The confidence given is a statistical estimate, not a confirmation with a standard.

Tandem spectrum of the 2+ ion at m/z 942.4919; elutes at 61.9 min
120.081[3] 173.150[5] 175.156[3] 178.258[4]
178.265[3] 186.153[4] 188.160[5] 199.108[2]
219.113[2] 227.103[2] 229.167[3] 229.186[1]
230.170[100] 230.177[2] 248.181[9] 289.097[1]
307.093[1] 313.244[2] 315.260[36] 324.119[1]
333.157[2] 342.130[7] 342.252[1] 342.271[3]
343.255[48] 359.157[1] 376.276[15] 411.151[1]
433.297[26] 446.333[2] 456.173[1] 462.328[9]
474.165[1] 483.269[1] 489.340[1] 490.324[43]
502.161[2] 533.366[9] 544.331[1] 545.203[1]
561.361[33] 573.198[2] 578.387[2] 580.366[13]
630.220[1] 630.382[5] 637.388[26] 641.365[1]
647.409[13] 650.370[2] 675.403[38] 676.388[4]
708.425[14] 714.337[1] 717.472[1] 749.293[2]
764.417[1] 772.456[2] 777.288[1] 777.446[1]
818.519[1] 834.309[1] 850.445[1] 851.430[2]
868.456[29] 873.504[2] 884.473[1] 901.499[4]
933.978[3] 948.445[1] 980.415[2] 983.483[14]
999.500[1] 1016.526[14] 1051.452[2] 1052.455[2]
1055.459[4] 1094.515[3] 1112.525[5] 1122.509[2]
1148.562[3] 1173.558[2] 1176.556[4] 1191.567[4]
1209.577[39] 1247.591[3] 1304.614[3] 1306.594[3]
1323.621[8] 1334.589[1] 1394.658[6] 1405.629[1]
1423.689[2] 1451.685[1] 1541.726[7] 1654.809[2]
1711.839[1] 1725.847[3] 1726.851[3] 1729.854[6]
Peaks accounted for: y1 +K(tmt) (376.276), y2 +G (433.297), y3 +F (580.366), y4 +G (637.388), y5 +A (708.425), y6 +C(cam) (868.456), y7 +D (983.483), y8 +E (1112.525), y9 +P (1209.577), y10 +N (1323.621), y11 +A (1394.658), y12 +F (1541.726), b1 +(tmt)-I (343.255), b2 +F (490.324), b3 +A (561.361), b4 +N (675.403), b5 +P (772.456), b6 +E (901.499), b7 +D (1016.526), b8 +C(cam) (1176.556), b9 +A (1247.591), b10 +G (1304.614), b11 +F (1451.685), y6-17 (851.430), y8-18 (1094.515), y9-18 (1191.567), y10-17 (1306.594), b6-17 (884.473), b7-17 (999.500), a1 (315.260), a2 (462.328), a3 (533.366), a4 (647.409), a6 (873.504), a8 (1148.562), a11 (1423.689), precursor-17^2 (933.978), internal PE-28 (199.108), internal FA (219.113), internal PE (227.103), internal C(cam)AG (289.097), internal PED-18 (324.119), internal FAN (333.157), internal PED (342.130), internal NPED (456.173), internal PEDC(cam) (502.161), internal PEDC(cam)A (573.198), internal PEDC(cam)AG (630.220), imm F (120.081), tag ion (230.170)
Possible identities:
- (tmt)-IFANPEDC(cam)AGFGK(tmt) (99%)
PTMs: a TMT 6/10/11-plex tag on the N-terminus, carbamidomethylation on C8 and a TMT 6/10/11-plex tag on K13 | Theoretical neutral mass: 1882.9653 Da | Bonds covered: 12 of 12 | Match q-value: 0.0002 | Neutral mass: 1882.969 Da | Residues whose order the peaks leave open: none

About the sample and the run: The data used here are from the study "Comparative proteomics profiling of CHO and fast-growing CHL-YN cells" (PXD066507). Sample organism: Cricetulus griseus. Experimental condition: tmt channels: CHO-K1-IgG cells, CHL-YN-IgG cells, lung tissue (triplicates); fraction: 12. Protease used: trypsin. Instrument and fragmentation method: Orbitrap Fusion Lumos, HCD.